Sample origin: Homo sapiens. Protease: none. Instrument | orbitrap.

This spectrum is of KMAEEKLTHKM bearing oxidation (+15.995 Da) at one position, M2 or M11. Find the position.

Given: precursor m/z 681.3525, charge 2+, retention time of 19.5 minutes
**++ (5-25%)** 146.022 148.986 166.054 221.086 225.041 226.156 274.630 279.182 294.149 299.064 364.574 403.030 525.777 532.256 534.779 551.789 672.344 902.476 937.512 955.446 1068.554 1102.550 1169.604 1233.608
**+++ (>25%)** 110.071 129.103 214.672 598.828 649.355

With the modification at M11, the peptide reads KMAEEKLTHKM[Oxidation]. Evidence: y2 at 294.149, b10²⁺ at 598.828 and y9 at 1102.550. Fits M11. Does not fit M2.

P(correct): 0.99
Fragment ions:
mz,ion
110.07,immonium H
166.05,y1
294.15,y2
525.78,b9-H2O²⁺
532.26,y4
534.78,b9²⁺
551.79,y9²⁺
598.83,b10²⁺
649.36,p-CH4SO²⁺
672.34,p-H2O²⁺
902.48,y7
1068.55,b9
1102.55,y9
1169.60,y10-CH4SO
1233.61,y10